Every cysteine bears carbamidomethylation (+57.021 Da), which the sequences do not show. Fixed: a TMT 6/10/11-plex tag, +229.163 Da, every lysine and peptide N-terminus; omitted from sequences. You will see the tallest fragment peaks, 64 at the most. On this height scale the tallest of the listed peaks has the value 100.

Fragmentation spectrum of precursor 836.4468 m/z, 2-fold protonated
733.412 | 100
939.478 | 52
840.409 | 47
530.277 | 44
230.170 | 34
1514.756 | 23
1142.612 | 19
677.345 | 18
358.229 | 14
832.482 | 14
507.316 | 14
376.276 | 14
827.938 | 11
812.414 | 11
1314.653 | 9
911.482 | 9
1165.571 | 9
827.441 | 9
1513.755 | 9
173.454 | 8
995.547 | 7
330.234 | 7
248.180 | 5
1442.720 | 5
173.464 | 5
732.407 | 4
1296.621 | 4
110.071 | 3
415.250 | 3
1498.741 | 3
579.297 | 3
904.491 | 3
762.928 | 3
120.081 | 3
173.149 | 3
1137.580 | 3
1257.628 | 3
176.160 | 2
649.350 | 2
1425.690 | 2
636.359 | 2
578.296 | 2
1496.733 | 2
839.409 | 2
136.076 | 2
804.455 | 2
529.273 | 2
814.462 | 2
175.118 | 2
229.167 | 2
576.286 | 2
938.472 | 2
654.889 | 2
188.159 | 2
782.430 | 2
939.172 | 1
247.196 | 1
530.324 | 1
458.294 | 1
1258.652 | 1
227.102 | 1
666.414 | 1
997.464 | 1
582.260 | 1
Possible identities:
  QGDFYVPEMK [99%]
Modified residues: only the fixed ones | Share of listed intensity explained: 80% | Cleavages seen: 9 of 9 | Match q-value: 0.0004 | Protein's organism: Homo sapiens | Measured neutral mass: 1670.879 Da | Order taken from the database: none
Fragment ions:
120.081 immonium F
136.076 immonium Y
227.102 internal PE
230.170 intact tag
330.234 a1
358.229 b1
376.276 y1
415.250 b2
507.316 y2
530.277 b3
636.359 y3
649.350 a4
677.345 b4
733.412 y4
812.414 a5
814.462 y5-H2O
827.441 precursor-H2O++
827.938 precursor-NH3++
832.482 y5
840.409 b5
911.482 a6
939.478 b6
995.547 y6
1137.580 a8
1142.612 y7
1165.571 b8
1257.628 y8
1296.621 b9
1314.653 y9

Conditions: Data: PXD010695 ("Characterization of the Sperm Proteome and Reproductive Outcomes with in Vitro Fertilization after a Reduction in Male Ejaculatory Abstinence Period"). Sampled organism(s): Homo sapiens. Sample details: material: sperm from semen; clinical group: normal. The sample was digested using trypsin. Tandem mass spectra were obtained on Orbitrap Fusion by means of HCD fragmentation.